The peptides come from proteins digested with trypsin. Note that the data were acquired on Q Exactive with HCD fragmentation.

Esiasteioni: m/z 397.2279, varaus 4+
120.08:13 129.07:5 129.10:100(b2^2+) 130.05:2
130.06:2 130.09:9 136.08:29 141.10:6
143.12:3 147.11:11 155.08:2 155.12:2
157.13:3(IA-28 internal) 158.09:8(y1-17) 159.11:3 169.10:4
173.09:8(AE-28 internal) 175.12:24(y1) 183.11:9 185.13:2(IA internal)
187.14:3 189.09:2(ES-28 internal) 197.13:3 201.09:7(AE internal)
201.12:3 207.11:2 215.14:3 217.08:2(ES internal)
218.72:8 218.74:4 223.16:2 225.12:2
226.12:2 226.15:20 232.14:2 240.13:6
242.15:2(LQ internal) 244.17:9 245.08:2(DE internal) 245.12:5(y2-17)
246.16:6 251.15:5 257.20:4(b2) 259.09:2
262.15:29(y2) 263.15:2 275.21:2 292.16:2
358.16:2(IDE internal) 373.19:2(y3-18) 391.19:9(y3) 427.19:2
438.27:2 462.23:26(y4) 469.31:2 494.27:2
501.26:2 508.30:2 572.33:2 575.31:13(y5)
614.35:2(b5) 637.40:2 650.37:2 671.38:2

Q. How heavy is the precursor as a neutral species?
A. Subtract 1.00728 from the m/z and multiply the result by 4: 1584.882 Da.

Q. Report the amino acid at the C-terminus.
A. Arginine, written R.

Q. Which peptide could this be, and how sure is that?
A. KKIDELQGVIAESR (99%)